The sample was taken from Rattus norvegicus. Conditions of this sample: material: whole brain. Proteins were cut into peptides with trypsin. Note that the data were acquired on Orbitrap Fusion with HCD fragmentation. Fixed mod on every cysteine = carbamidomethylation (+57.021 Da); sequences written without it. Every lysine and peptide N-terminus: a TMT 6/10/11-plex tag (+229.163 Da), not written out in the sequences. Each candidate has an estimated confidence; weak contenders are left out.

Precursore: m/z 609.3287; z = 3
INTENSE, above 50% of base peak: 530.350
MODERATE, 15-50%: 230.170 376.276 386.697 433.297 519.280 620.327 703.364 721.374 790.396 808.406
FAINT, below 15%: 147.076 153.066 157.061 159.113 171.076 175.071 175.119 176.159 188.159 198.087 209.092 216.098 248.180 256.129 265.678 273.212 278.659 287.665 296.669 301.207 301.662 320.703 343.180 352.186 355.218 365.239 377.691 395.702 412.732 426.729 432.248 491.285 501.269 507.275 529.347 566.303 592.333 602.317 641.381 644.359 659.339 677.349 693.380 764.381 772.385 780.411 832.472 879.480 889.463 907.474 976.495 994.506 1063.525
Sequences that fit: {"AMSTTSVSSSQPGK": "high, 99%"}
Modified residues: only the fixed ones
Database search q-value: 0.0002
From protein: Drebrin-like protein (Dbnl, Q9JHL4)
Identified fragments:
- y1, 376.28
- y2, 433.30
- y3, 530.35
- y3^2+, 265.68
- y6, 832.47
- b1, 301.21
- b2, 432.25
- b3, 519.28
- b4, 620.33
- b5, 721.37
- b6, 808.41
- b7, 907.47
- b8, 994.51
- y4-17, 641.38
- b3-18, 501.27
- b4-18, 602.32
- b5-18, 703.36
- b6-18, 790.40
- b7-18, 889.46
- b8-18, 976.50
- b9-18, 1063.53
- a1, 273.21
- a3, 491.29
- a4, 592.33
- a5, 693.38
- a6, 780.41
- a7, 879.48
- internal-SS-28, 147.08
- internal-SS-18, 157.06
- internal-SS, 175.07
- internal-SQ-18, 198.09
- internal-SQ, 216.10
- whole tag, 230.17